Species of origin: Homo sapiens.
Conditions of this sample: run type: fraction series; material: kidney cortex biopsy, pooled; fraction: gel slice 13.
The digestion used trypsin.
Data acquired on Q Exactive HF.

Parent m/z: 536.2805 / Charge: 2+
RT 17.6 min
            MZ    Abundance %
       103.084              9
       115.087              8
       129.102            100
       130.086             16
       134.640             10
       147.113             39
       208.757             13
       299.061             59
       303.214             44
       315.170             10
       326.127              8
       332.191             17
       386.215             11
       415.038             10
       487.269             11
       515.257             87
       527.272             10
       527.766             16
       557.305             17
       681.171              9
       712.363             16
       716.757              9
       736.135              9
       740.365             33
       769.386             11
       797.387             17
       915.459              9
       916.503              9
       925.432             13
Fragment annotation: y1 at 147.113; y3 at 332.191; y5 at 557.305; y9 at 915.459; b4 at 386.215; b5 at 515.257; b7 at 740.365; b8 at 797.387; b9 at 925.432; y1-H2O at 129.102; y1-NH3 at 130.086; y3-NH3 at 315.170; precursor-H2O²⁺ at 527.272; precursor-NH3²⁺ at 527.766
Suggested sequence: RGTAEPQGQK, probability 99%
PTMs: none
Error: -0.4 ppm
Matched intensity: 63%
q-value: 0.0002
Taxon: Homo sapiens
Precursor neutral mass: 1070.546 Da
Residues whose order the peaks leave open: G2-A4, P6-Q7